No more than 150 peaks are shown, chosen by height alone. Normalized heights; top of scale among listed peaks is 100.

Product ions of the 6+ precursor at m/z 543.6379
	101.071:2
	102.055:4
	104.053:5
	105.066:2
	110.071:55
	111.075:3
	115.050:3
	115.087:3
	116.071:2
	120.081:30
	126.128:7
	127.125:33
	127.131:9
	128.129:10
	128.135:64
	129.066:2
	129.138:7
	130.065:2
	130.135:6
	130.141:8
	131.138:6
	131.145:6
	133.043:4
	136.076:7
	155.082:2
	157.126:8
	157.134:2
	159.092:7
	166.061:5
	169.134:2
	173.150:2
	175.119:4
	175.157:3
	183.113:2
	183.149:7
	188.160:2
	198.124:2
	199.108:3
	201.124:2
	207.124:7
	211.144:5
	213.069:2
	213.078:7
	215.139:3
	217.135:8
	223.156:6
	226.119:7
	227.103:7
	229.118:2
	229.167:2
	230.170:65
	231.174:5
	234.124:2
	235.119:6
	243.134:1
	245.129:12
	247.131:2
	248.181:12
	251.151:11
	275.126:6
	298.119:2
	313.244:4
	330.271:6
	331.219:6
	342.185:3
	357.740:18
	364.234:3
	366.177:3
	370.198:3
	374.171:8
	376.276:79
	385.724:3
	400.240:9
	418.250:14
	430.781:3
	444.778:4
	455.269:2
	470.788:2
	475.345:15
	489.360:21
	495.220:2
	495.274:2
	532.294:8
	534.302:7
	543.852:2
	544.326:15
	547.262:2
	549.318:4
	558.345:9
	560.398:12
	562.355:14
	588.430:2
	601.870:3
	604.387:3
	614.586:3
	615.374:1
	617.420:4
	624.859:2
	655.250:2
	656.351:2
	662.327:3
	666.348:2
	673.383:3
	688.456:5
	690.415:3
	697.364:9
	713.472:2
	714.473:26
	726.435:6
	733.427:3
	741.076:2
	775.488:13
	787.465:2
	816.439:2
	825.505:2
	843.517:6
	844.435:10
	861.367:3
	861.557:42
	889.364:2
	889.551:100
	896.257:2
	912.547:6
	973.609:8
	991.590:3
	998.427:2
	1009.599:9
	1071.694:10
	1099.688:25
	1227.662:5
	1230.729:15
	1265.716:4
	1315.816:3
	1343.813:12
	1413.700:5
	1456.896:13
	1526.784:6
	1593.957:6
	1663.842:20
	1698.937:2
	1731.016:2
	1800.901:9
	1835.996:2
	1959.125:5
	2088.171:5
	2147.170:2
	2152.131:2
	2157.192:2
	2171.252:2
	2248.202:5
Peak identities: 101.071 -> Imm-Q, 102.055 -> Imm-E, 104.053 -> Imm-M, 110.071 -> Imm-H, 111.075 -> Imm-H isotope, 126.128 -> reporter, 127.125 -> reporter, 127.131 -> reporter, 128.129 -> reporter, 128.135 -> reporter, 129.138 -> reporter, 130.135 -> reporter, 130.141 -> reporter, 131.138 -> reporter, 131.145 -> reporter, 133.043 -> Imm-C(cam), 183.149 -> internal PL-CO, 201.124 -> internal LD-CO, 207.124 -> internal PH-CO, 211.144 -> internal PL, 223.156 -> internal IH-CO, 229.118 -> internal LD, 230.170 -> cleaved tag, 231.174 -> cleaved tag isotope, 235.119 -> internal PH, 247.131 -> internal HH-CO, 251.151 -> internal IH, 275.126 -> internal HH, 331.219 -> b1, 342.185 -> internal PLM, 364.234 -> internal IIH, 366.177 -> internal HLD, 376.276 -> y1, 400.240 -> b2-H2O, 418.250 -> b2, 455.269 -> internal PLMI, 489.360 -> y2, 495.220 -> internal HLDE, 495.274 -> internal MIIH, 532.294 -> b3, 560.398 -> y3, 615.374 -> b12³⁺, 688.456 -> y4, 775.488 -> y5, 861.557 -> a4, 889.551 -> b4, 912.547 -> y6, 991.590 -> y7-H2O, 1009.599 -> y7, 1071.694 -> a6, 1099.688 -> b6, 1230.729 -> b7, 1315.816 -> a8, 1343.813 -> b8, 1413.700 -> y10, 1456.896 -> b9, 1526.784 -> y11, 1593.957 -> b10, 1663.842 -> y12, 1731.016 -> b11, 1800.901 -> y13, 1959.125 -> b13, 2088.171 -> b14, 2248.202 -> b15
Ranking:
1. [+229.1629]-TSNK[+229.1629]PLMIIHHLDEC[+57.0215]PHSQALK[+229.1629], 99%
Modifications: a TMT 6/10/11-plex tag on the N-terminus, a TMT 6/10/11-plex tag on K4, carbamidomethylation on C15 and a TMT 6/10/11-plex tag on K22; Calculated monoisotopic mass: 3255.7829 Da; Explained intensity: 67%; Bond coverage: 20 of 21; Protein match: Anterior gradient protein 2 homolog (AGR2, O95994); Position in protein: 67-88; Protein's organism: Homo sapiens

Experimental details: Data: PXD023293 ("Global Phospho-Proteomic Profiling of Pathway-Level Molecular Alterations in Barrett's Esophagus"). The sample was sourced from Homo sapiens. The peptides result from digestion with trypsin. Acquired on Q Exactive HF-X. Fragment peaks have been charge-reduced to 1+ wherever their charge could be determined.